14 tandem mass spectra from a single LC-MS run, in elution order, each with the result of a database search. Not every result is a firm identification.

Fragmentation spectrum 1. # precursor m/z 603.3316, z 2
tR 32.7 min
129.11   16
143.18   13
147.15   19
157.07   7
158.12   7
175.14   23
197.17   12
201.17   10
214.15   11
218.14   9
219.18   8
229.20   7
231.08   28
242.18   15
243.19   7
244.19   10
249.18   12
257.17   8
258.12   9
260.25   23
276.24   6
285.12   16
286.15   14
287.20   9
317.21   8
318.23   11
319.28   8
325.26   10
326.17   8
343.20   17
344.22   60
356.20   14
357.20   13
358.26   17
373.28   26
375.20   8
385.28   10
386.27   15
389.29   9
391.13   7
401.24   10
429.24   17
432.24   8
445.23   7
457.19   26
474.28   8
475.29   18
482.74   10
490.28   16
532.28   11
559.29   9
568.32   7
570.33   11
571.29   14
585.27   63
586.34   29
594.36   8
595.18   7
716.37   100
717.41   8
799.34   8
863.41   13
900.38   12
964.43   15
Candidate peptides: {"AAVTM(ox)PSSK(cam)LK": 0.70, "something unlisted": 0.30}
Ions assigned:
| m/z | ion |
|---|---|
| 147.15 | y1 |
| 260.25 | y2 |
| 445.23 | y3 |
| 716.37 | y6 |
| 863.41 | y7 |
| 432.24 | y7++ |
| 964.43 | y8 |
| 482.74 | y8++ |
| 143.18 | b2 |
| 242.18 | b3 |
| 343.20 | b4 |
| 490.28 | b5 |
| 129.11 | y1-H2O |
| 325.26 | b4-H2O |
| 214.15 | a3 |
| 532.28 | y4 or y9++ |
| 594.36 | precursor-H2O++ |
| 717.41 | y6 13C |

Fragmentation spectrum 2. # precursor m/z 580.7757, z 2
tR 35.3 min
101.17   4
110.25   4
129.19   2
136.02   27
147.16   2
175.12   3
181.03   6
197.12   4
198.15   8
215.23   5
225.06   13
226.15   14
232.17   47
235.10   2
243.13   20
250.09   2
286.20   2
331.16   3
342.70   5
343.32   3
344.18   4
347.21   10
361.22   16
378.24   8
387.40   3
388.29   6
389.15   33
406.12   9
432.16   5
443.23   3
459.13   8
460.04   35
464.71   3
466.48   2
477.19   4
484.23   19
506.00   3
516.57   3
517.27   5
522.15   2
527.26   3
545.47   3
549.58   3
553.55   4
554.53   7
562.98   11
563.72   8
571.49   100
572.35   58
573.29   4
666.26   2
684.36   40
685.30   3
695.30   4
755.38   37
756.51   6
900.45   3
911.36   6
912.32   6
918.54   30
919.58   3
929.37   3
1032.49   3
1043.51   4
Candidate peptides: {"QNYALSHN(deam)GR": 0.99}
Monoisotopic mass: 1159.5370 Da
Stretches of unproven order: none
Ions assigned:
| m/z | ion |
|---|---|
| 175.12 | y1 |
| 232.17 | y2 |
| 347.21 | y3 |
| 484.23 | y4 |
| 286.20 | y5++ |
| 684.36 | y6 |
| 342.70 | y6++ |
| 755.38 | y7 |
| 918.54 | y8 |
| 460.04 | y8++ |
| 1032.49 | y9 |
| 243.13 | b2 |
| 406.12 | b3 |
| 477.19 | b4 |
| 929.37 | b8 |
| 666.26 | y6-H2O |
| 900.45 | y8-H2O |
| 225.06 | b2-H2O |
| 226.15 | b2-NH3 |
| 388.29 | b3-H2O |
| 389.15 | b3-NH3 |
| 459.13 | b4-H2O |
| 911.36 | b8-H2O |
| 912.32 | b8-NH3 |
| 101.17 | a1 |
| 378.24 | a3 |
| 136.02 | imm. Y |
| 685.30 | y6 13C |
| 756.51 | y7 13C |
| 919.58 | y8 13C |

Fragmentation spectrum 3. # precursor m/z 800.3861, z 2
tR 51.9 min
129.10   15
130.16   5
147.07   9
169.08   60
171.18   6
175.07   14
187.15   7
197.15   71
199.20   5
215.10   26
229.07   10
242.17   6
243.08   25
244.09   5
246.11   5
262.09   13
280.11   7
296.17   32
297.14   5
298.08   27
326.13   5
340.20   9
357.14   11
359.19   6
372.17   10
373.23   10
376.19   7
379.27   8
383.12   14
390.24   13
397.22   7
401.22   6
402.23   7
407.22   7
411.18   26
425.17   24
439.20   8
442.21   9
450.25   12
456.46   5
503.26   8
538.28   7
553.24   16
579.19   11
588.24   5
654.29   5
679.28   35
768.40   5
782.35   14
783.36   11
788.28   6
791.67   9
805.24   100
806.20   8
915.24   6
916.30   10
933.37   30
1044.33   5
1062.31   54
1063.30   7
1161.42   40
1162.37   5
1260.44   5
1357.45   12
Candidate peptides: {"IEPVVEQPEEGW(diox)R": 0.90}
Monoisotopic mass: 1598.7577 Da
Stretches of unproven order: I1-E2, P8-E9, G11-W12
Ions assigned:
| m/z | ion |
|---|---|
| 175.07 | y1 |
| 450.25 | y3 |
| 579.19 | y4 |
| 805.24 | y6 |
| 933.37 | y7 |
| 1062.31 | y8 |
| 1161.42 | y9 |
| 1260.44 | y10 |
| 1357.45 | y11 |
| 679.28 | y11++ |
| 243.08 | b2 |
| 340.20 | b3 |
| 439.20 | b4 |
| 538.28 | b5 |
| 376.19 | y2-NH3 |
| 788.28 | y6-NH3 |
| 915.24 | y7-H2O |
| 916.30 | y7-NH3 |
| 1044.33 | y8-H2O |
| 215.10 | a2 |
| 411.18 | a4 |
| 791.67 | precursor-H2O++ |
| 806.20 | y6 13C |
| 1063.30 | y8 13C |
| 1162.37 | y9 13C |

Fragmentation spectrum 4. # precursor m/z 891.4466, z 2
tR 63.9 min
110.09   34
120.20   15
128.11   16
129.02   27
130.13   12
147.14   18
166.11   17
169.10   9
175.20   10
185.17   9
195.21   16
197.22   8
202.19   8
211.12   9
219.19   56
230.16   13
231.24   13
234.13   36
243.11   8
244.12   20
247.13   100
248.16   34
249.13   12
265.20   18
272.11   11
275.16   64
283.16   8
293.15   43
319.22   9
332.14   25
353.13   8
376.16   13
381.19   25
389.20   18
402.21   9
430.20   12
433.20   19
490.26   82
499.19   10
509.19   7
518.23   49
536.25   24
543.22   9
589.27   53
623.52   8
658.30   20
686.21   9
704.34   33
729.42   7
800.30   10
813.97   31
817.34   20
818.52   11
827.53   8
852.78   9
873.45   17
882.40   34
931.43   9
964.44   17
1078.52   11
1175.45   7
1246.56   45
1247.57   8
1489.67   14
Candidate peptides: {"(ac)-LHGGEPANFLDVGGGATK": 0.80, "something unlisted": 0.20}
Ions assigned:
| m/z | ion |
|---|---|
| 147.14 | y1 |
| 248.16 | y2 |
| 319.22 | y3 |
| 376.16 | y4 |
| 433.20 | y5 |
| 490.26 | y6 |
| 589.27 | y7 |
| 817.34 | y9 |
| 964.44 | y10 |
| 1246.56 | y13 |
| 1489.67 | y16 |
| 813.97 | y17++ |
| 293.15 | b2 |
| 536.25 | b5 |
| 129.02 | y1-H2O |
| 230.16 | y2-H2O |
| 275.16 | b2-H2O |
| 332.14 | b3-H2O |
| 389.20 | b4-H2O |
| 518.23 | b5-H2O |
| 686.21 | b7-H2O |
| 800.30 | b8-H2O |
| 1175.45 | b11-H2O |
| 128.11 | a1 |
| 265.20 | a2 |
| 704.34 | y8 or b7 |
| 1078.52 | y11 or b10 |
| 882.40 | precursor-H2O++ |
| 110.09 | imm. H |
| 120.20 | imm. F |
| 818.52 | y9 13C |
| 1247.57 | y13 13C |

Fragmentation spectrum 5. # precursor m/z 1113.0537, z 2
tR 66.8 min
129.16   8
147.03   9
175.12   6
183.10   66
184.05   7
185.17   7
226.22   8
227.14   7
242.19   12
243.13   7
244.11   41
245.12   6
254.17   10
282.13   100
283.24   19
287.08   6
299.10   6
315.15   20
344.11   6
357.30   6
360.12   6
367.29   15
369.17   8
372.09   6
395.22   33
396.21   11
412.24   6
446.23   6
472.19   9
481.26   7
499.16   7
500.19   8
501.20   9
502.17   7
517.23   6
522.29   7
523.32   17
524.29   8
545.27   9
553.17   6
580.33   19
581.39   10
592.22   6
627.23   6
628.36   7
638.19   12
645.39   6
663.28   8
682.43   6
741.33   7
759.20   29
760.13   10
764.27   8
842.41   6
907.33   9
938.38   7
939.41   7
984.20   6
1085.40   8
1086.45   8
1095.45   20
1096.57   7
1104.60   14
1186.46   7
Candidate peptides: {"(+26)-VGVLQGTTQETFGNEHWAPK": 0.90}
Monoisotopic mass: 2224.0913 Da
Stretches of unproven order: V1-G2, T7-E10, G13-E15
Ions assigned:
| m/z | ion |
|---|---|
| 147.03 | y1 |
| 244.11 | y2 |
| 315.15 | y3 |
| 501.20 | y4 |
| 638.19 | y5 |
| 938.38 | y8 |
| 1085.40 | y9 |
| 1186.46 | y10 |
| 183.10 | b2 |
| 282.13 | b3 |
| 395.22 | b4 |
| 523.32 | b5 |
| 580.33 | b6 |
| 663.28 | b7-H2O |
| 254.17 | a3 |
| 367.29 | a4 |
| 396.21 | b4 13C |
| 581.39 | b6 13C |

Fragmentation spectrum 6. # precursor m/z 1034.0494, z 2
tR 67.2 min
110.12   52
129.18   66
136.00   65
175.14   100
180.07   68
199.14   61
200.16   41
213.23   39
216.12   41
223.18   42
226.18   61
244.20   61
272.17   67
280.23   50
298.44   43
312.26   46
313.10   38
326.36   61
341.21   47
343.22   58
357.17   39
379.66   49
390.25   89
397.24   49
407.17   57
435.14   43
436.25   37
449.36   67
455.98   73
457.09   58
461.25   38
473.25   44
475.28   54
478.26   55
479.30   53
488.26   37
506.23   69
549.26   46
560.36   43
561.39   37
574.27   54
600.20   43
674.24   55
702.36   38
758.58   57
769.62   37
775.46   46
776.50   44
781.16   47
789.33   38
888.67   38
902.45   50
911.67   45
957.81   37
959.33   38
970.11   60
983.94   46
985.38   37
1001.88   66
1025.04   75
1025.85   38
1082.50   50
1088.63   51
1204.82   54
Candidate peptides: {"VYSGVVNSGDTVLNSVKTAR selected as M+1": 0.99}
Monoisotopic mass: 2065.0804 Da
Stretches of unproven order: V1-Y2, S3-G4, V6-D10, T11-L13, N14-S15, K17-A19
Ions assigned:
| m/z | ion |
|---|---|
| 175.14 | y1 |
| 475.28 | y4 |
| 574.27 | y5 |
| 775.46 | y7 |
| 1088.63 | y10 |
| 902.45 | y18++ |
| 407.17 | b4 |
| 506.23 | b5 |
| 488.26 | b5-H2O |
| 702.36 | b7-NH3 |
| 789.33 | b8-NH3 |
| 136.00 | imm. Y |

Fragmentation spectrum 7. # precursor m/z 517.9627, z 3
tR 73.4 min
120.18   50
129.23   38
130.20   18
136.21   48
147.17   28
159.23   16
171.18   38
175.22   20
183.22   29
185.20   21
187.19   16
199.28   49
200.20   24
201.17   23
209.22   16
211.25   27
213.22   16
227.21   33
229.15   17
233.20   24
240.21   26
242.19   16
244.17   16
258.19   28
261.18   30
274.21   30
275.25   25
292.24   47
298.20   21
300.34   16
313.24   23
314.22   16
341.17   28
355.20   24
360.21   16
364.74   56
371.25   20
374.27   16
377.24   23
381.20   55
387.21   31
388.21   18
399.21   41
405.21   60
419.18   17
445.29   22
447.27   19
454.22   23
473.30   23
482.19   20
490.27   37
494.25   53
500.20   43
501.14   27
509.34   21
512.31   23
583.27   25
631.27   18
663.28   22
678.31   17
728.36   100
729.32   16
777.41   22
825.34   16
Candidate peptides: {"(ac)-LAATIAQLPDQIGAK": 0.85, "something unlisted": 0.15}
Monoisotopic mass: 1550.8668 Da
Stretches of unproven order: L1-A2, I5-A6, Q7-L8, D10-A14
Ions assigned:
| m/z | ion |
|---|---|
| 147.17 | y1 |
| 631.27 | y6 |
| 728.36 | y7 |
| 364.74 | y7++ |
| 663.28 | y13++ |
| 227.21 | b2 |
| 298.20 | b3 |
| 399.21 | b4 |
| 583.27 | b6 |
| 258.19 | y3-NH3 |
| 209.22 | b2-H2O |
| 381.20 | b4-H2O |
| 199.28 | a2 |
| 371.25 | y4-NH3 or a4 |
| 729.32 | y7 13C |

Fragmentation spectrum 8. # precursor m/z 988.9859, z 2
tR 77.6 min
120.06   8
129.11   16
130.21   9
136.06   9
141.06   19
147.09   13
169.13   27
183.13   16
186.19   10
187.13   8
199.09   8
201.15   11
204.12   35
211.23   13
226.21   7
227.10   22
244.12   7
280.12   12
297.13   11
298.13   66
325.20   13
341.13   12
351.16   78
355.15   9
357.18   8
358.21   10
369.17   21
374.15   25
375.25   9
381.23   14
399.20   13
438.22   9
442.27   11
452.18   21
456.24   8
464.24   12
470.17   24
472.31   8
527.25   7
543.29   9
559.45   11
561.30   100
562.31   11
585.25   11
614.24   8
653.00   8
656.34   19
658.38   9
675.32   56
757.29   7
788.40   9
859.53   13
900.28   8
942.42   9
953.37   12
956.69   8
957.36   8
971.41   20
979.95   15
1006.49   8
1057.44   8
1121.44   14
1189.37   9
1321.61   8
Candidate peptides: {"APQ(deam)ATGESLDM(ox)AINPIFGK": 0.99}
Monoisotopic mass: 1975.9561 Da
Source protein: Uncharacterized protein (SPN3US_0022, G5DEB5)
Organism: Salmonella phage
Stretches of unproven order: A1-P2, S8-L9
Ions assigned:
| m/z | ion |
|---|---|
| 147.09 | y1 |
| 204.12 | y2 |
| 351.16 | y3 |
| 464.24 | y4 |
| 561.30 | y5 |
| 675.32 | y6 |
| 788.40 | y7 |
| 859.53 | y8 |
| 1006.49 | y9 |
| 1121.44 | y10 |
| 1321.61 | y12 |
| 169.13 | b2 |
| 298.13 | b3 |
| 369.17 | b4 |
| 470.17 | b5 |
| 527.25 | b6 |
| 656.34 | b7 |
| 971.41 | b10 |
| 1189.37 | b12 |
| 129.11 | y1-H2O |
| 186.19 | y2-H2O |
| 543.29 | y5-H2O |
| 658.38 | y6-NH3 |
| 280.12 | b3-H2O |
| 452.18 | b5-H2O |
| 953.37 | b10-H2O |
| 141.06 | a2 |
| 341.13 | a4 |
| 442.27 | a5 |
| 979.95 | precursor-H2O++ |
| 120.06 | imm. F |
| 562.31 | y5 13C |

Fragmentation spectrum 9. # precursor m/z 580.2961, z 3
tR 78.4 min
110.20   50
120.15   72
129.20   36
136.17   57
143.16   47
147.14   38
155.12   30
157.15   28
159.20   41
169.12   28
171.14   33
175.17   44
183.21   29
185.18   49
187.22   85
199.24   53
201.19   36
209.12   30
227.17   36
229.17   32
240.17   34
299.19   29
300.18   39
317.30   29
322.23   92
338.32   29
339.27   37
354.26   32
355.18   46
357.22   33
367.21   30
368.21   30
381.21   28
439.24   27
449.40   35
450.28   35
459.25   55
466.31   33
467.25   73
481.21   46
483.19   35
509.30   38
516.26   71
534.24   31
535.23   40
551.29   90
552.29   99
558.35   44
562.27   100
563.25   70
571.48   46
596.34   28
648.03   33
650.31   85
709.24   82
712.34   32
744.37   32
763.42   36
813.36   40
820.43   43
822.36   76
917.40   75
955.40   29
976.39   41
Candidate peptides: {"(ac)-ALDTHEIPGIVNDFR": 0.70, "something unlisted": 0.30}
Ions assigned:
| m/z | ion |
|---|---|
| 175.17 | y1 |
| 322.23 | y2 |
| 551.29 | y4 |
| 650.31 | y5 |
| 763.42 | y6 |
| 820.43 | y7 |
| 917.40 | y8 |
| 459.25 | y8++ |
| 516.26 | y9++ |
| 813.36 | y14++ |
| 227.17 | b2 |
| 355.18 | b6++ |
| 822.36 | b7 |
| 976.39 | b9 |
| 157.15 | y1-H2O |
| 709.24 | b6 or b13++ |
| 110.20 | imm. H |
| 120.15 | imm. F |

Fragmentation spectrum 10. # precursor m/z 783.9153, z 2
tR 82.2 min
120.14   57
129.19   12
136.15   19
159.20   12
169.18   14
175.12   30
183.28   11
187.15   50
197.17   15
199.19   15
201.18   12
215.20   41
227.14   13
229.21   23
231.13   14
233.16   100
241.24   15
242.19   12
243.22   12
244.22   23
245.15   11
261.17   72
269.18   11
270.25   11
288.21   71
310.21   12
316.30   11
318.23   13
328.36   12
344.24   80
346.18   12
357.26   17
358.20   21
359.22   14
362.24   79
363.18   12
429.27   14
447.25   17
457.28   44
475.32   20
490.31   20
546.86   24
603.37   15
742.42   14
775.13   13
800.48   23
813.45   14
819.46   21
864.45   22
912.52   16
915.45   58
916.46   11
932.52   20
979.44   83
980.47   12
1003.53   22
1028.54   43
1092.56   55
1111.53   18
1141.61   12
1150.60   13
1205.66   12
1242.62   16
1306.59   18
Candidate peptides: {"FITIIN(deam)NM(ox)LSDIR": 0.90, "FITIINN(deam)M(ox)LSDIR": 0.05}
These differ only in where the modification sits.
Monoisotopic mass: 1565.8123 Da
Stretches of unproven order: F1-I2, N7-M8, S10-D11
Ions assigned for the leading candidate:
| m/z | ion |
|---|---|
| 175.12 | y1 |
| 288.21 | y2 |
| 490.31 | y4 |
| 603.37 | y5 |
| 864.45 | y7 |
| 979.44 | y8 |
| 1092.56 | y9 |
| 546.86 | y9++ |
| 1205.66 | y10 |
| 1306.59 | y11 |
| 261.17 | b2 |
| 362.24 | b3 |
| 475.32 | b4 |
| 344.24 | b3-H2O |
| 457.28 | b4-H2O |
| 800.48 | b7-NH3 |
| 233.16 | a2 |
| 447.25 | a4 |
| 775.13 | precursor-H2O++ |
| 363.18 | b3 13C |
| 980.47 | y8 13C |

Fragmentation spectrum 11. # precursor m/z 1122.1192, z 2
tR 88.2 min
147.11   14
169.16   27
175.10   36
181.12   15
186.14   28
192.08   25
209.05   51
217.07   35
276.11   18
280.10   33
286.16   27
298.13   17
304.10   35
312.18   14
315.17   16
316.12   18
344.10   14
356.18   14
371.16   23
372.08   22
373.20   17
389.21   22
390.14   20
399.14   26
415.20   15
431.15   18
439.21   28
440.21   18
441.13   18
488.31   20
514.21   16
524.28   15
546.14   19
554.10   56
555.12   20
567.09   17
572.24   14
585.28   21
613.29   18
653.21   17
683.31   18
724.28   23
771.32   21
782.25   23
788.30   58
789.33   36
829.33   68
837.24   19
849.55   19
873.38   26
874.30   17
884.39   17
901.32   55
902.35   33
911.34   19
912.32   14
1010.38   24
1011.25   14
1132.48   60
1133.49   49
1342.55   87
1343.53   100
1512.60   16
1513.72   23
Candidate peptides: {"TDSIEK(cam)GLPIPVVITVYADR": 0.75, "something unlisted": 0.25}
Ions assigned:
| m/z | ion |
|---|---|
| 175.10 | y1 |
| 524.28 | y4 |
| 724.28 | y6 |
| 837.24 | y7 |
| 1132.48 | y10 |
| 567.09 | y10++ |
| 1342.55 | y12 |
| 1512.60 | y14 |
| 849.55 | y15++ |
| 217.07 | b2 |
| 304.10 | b3 |
| 546.14 | b5 |
| 788.30 | b7 |
| 901.32 | b8 |
| 344.10 | y3-NH3 |
| 286.16 | b3-H2O |
| 399.14 | b4-H2O |
| 771.32 | b7-NH3 |
| 884.39 | b8-NH3 |
| 276.11 | a3 |
| 389.21 | a4 |
| 873.38 | a8 |
| 789.33 | b7 13C |
| 902.35 | b8 13C |
| 1133.49 | y10 13C |

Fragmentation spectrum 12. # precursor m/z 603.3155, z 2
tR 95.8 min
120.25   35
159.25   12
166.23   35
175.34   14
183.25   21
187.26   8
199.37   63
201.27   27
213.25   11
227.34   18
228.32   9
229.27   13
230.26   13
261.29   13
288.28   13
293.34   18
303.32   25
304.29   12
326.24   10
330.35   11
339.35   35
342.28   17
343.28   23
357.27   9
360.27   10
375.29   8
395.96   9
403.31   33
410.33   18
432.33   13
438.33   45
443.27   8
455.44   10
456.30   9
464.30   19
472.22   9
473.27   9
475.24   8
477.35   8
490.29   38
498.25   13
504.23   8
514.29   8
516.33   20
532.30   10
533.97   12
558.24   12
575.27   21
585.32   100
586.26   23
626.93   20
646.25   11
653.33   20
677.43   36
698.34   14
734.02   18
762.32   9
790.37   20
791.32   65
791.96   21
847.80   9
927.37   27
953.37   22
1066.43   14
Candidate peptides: {"(+26)-VGVGVM(ox)LNDIF": 0.90}
Monoisotopic mass: 1204.6162 Da
Stretches of unproven order: V1-G2, V3-G4, N8-D9
Ions assigned:
| m/z | ion |
|---|---|
| 166.23 | y1 |
| 183.25 | b2 |
| 339.35 | b4 |
| 438.33 | b5 |
| 585.32 | b6 |
| 698.34 | b7 |
| 927.37 | b9 |
| 261.29 | y2-H2O |
| 490.29 | y4-H2O |
| 120.25 | imm. F |
| 586.26 | b6 13C |

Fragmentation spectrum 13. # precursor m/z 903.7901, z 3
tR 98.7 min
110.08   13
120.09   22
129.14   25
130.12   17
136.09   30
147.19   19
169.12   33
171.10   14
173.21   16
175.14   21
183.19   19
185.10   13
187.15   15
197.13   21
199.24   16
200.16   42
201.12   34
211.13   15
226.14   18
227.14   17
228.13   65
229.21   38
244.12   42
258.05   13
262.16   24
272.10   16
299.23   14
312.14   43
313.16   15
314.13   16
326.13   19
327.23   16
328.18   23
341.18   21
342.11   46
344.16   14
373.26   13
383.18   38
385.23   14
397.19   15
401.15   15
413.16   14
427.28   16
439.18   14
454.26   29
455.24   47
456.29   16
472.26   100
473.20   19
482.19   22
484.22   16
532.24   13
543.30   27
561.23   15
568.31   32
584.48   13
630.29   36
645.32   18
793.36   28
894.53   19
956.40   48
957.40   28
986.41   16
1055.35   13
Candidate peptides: {"NLNIIMGDDLATPVDAVYYSAPLDK selected as M+1": 0.99}
Monoisotopic mass: 2707.3415 Da
Source protein: Phi92_gp047 (SPN3US_0092, G5DEI5)
Organism: Salmonella phage
Stretches of unproven order: N1-L2, M6-D9, L10-V17, P22-L23
Ions assigned:
| m/z | ion |
|---|---|
| 147.19 | y1 |
| 262.16 | y2 |
| 472.26 | y4 |
| 543.30 | y5 |
| 272.10 | y5++ |
| 630.29 | y6 |
| 793.36 | y7 |
| 397.19 | y7++ |
| 956.40 | y8 |
| 228.13 | b2 |
| 342.11 | b3 |
| 455.24 | b4 |
| 568.31 | b5 |
| 986.41 | b9 |
| 244.12 | y2-H2O |
| 454.26 | y4-H2O |
| 200.16 | a2 |
| 314.13 | a3 |
| 427.28 | a4 |
| 136.09 | imm. Y |
| 456.29 | b4 13C |
| 473.20 | y4 13C |
| 957.40 | y8 13C |

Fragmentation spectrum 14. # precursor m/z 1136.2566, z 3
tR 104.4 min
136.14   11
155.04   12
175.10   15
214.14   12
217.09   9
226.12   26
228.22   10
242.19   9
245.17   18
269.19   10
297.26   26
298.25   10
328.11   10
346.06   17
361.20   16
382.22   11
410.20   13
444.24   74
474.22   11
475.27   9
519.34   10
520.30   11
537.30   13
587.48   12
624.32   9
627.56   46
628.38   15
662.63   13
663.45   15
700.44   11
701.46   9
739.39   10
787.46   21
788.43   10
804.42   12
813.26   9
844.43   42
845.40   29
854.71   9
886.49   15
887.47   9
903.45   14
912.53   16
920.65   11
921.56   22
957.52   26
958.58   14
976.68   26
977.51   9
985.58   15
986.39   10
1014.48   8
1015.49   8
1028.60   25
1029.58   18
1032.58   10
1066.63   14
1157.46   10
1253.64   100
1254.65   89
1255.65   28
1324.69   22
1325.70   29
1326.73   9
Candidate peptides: {"QLSAHPGIVQEGYDETDEIAPGAALGSLLLSVR": 0.99}
Monoisotopic mass: 3405.7416 Da
Source protein: Putative major capsid protein (SPN3US_0075, G5DEG8)
Organism: Salmonella phage
Stretches of unproven order: Q1-L2, S3-H5, P6-G7, Q10-E18, P21-A23, S31-V32
Ions assigned:
| m/z | ion |
|---|---|
| 175.10 | y1 |
| 361.20 | y3 |
| 474.22 | y4 |
| 587.48 | y5 |
| 700.44 | y6 |
| 787.46 | y7 |
| 844.43 | y8 |
| 957.52 | y9 |
| 1028.60 | y10 |
| 1253.64 | y13 |
| 627.56 | y13++ |
| 1324.69 | y14 |
| 242.19 | b2 |
| 537.30 | b5 |
| 269.19 | b5++ |
| 346.06 | b7++ |
| 804.42 | b8 |
| 903.45 | b9 |
| 985.58 | b18++ |
| 382.22 | b4-H2O |
| 214.14 | a2 |
| 1014.48 | b10-NH3 or y20++ |
| 136.14 | imm. Y |
| 788.43 | y7 13C |
| 845.40 | y8 13C |
| 958.58 | y9 13C |
| 1029.58 | y10 13C |
| 1254.65 | y13 13C |

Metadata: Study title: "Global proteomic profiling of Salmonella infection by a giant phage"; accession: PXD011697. Source species: Salmonella phage SPN3US. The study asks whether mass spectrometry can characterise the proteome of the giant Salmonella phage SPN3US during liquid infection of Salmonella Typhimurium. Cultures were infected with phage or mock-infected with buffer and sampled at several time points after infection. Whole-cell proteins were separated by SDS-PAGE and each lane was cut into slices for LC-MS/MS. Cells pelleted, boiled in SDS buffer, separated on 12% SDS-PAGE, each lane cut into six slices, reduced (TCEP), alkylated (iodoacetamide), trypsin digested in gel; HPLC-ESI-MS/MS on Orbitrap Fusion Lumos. Experimental condition: material: cells; medium: M9CA medium with glucose. Proteins were proteolysed with trypsin. Measurements were performed with Orbitrap Fusion Lumos as the instrument. MS2 resolution: low (0.5 m/z tolerance).